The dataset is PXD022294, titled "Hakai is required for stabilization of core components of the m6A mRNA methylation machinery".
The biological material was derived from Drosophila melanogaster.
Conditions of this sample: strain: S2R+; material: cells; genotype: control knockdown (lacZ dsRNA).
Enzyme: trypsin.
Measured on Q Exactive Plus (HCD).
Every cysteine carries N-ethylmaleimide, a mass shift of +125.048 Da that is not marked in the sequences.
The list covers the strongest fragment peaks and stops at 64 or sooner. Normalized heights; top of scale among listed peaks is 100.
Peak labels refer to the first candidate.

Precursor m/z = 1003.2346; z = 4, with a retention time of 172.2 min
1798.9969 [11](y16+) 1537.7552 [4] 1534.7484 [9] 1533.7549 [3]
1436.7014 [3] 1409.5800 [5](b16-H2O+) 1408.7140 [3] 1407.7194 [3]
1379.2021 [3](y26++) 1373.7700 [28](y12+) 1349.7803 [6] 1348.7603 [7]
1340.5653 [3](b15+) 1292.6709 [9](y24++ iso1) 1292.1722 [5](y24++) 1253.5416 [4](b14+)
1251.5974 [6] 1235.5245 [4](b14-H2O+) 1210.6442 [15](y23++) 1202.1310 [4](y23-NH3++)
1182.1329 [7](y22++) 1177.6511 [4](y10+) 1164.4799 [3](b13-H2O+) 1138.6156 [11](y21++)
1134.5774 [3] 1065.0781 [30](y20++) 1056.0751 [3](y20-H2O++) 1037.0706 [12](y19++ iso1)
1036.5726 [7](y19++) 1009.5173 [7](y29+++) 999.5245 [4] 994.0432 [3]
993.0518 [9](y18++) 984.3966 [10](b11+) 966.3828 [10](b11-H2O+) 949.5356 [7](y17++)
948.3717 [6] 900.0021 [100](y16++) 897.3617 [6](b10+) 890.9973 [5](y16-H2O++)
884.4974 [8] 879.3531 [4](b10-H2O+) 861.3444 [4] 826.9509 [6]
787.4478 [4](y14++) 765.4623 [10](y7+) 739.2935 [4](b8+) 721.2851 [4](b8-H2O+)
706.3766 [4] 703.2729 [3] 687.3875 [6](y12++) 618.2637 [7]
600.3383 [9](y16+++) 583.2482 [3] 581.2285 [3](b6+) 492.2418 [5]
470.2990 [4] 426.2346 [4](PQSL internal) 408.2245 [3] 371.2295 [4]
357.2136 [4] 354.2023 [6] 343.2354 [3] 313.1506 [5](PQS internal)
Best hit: TTSM[Oxidation]GSSAGTSPTASSYGSFGSSVPQSLPVFQHPSHALLK
P(correct): 90%
Error: -1.8 ppm
Bonds covered: 19 of 39
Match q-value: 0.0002
Observed mass: 4008.909 Da